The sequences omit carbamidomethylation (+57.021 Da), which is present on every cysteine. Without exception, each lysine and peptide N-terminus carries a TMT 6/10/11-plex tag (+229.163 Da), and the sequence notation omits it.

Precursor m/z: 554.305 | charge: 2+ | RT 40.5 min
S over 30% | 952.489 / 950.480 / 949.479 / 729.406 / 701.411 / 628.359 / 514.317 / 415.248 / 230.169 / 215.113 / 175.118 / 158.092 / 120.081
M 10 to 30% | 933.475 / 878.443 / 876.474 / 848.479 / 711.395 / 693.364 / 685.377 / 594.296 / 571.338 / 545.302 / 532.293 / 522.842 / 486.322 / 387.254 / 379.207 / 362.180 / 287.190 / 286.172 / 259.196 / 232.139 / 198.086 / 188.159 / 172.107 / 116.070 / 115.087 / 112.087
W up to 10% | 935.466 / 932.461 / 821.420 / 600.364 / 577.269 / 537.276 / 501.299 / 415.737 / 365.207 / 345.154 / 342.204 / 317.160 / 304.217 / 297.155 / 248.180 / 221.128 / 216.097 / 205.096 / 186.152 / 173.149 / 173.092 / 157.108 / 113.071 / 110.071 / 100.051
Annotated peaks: {"y1 +R": 175.118, "y2 +G": 232.139, "y3 +F": 379.207, "y5 +GT": 537.276, "y6 +G": 594.296, "y7 +V": 693.364, "y8 +Q": 821.420, "b1 +G": 287.190, "b2 +Q": 415.248, "b3 +V": 514.317, "b4 +G": 571.338, "b5 +G": 628.359, "b6 +T": 729.406, "b7 +F": 876.474, "y1-H2O": 157.108, "y1-NH3": 158.092, "y2-NH3": 215.113, "y3-NH3": 362.180, "y6-NH3": 577.269, "b6-H2O": 711.395, "a1": 259.196, "a2": 387.254, "a3": 486.322, "a5": 600.364, "a6": 701.411, "a7": 848.479, "precursor-H2O 2+": 545.302, "int GGT-H2O": 198.086, "int FG": 205.096, "int GGT": 216.097, "imm(R-NH3)": 112.087, "imm(F)": 120.081, "intact tag": 230.169}
Proposed peptide: GQVGGTFGR, probability 99%
Modifications: only the fixed ones | Formula: C45[13C]4H79N14[15N]O14 | Share of listed intensity explained: 67% | Backbone bonds with an ion: 8 of 8 | Protein: DNA polymerase alpha subunit B (Pola2, P33611) | Residues: 565-573 | Stretches of unproven order: none

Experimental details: Source species: Mus musculus. Conditions of this sample: material: CD4+ T cell blasts; extract: streptavidin affinity purification; mixed: p110δ-AviTag vs control pull-down, unstimulated vs TCR-stimulated. Protein digestion was performed with trypsin. Spectra were recorded on Q Exactive Plus using HCD fragmentation.